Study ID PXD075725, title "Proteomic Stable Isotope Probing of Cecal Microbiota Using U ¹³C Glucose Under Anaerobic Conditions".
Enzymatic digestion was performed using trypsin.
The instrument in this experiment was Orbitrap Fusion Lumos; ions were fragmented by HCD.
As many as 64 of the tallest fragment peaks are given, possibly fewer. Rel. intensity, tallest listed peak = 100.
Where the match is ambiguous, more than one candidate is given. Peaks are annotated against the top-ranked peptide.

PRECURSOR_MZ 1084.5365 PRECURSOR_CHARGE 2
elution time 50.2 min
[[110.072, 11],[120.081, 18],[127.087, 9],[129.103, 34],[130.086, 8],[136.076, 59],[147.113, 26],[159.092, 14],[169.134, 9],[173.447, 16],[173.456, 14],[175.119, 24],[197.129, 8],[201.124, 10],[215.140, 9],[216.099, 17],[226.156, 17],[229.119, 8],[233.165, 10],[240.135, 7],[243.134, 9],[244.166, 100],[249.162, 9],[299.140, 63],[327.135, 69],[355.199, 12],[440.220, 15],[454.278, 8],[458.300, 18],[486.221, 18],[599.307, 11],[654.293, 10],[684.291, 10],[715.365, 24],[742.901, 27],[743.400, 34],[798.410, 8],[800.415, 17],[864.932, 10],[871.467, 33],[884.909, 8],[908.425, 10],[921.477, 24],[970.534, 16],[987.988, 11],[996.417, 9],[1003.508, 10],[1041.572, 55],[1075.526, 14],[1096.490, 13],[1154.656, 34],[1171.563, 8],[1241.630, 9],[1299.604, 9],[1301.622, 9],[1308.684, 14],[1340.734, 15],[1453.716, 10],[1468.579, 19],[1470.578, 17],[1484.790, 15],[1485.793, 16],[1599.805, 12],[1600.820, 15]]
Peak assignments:
- 129.10: y1-H2O
- 130.09: y1-NH3
- 136.08: Y immonium
- 147.11: y1
- 159.09: W immonium
- 215.14: internal LE-CO
- 226.16: y2-H2O
- 243.13: internal LE
- 244.17: y2
- 299.14: a2
- 327.14: b2
- 355.20: y3-H2O
- 440.22: b3
- 684.29: b5
- 715.37: y7
- 742.90: y14^2
- 743.40: y14^2 isotope
- 800.42: y15^2
- 864.93: y16^2
- 871.47: y8
- 921.48: y17^2
- 970.53: y9
- 996.42: b8-H2O
- 1041.57: y10
- 1075.53: precursor-H2O^2
- 1154.66: y11
- 1340.73: y12
- 1453.72: b12
- 1484.79: y14
- 1485.79: y14 isotope
- 1599.81: y15
- 1600.82: y15 isotope
Possible peptides: {"YYLEDGSWIAVRPSGTEPK": "almost certain"}
Modified residues: none
Molecular formula: C99H146N24O31
Precursor error: -0.1 ppm
Explained intensity: 68%
Bonds covered: 12 of 18
Neutral mass: 2167.058 Da
Stretches of unproven order: G6-S7, P13-E17